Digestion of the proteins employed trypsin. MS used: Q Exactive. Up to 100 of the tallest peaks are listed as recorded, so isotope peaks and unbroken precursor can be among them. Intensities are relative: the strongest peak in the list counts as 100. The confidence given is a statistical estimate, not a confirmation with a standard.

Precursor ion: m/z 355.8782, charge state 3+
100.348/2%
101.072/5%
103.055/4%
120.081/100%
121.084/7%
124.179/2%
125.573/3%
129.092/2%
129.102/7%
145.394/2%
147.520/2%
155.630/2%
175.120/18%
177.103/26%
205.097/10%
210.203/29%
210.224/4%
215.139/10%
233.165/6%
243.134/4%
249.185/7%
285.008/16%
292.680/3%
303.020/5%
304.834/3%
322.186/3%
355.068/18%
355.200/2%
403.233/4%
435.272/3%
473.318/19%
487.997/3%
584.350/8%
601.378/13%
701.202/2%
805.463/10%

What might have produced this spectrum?
IFGFQGLKR
Match probability: 99%
Could also be: none close

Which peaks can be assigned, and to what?
imm Q 101.072
imm F 120.081
imm F iso1 121.084
y1 175.120
int(FG-CO) 177.103
int(FG) 205.097
a2 233.165
y5-NH3++ 292.680
y7++ 403.233
y4 473.318
y5-NH3 584.350
y5 601.378
y7 805.463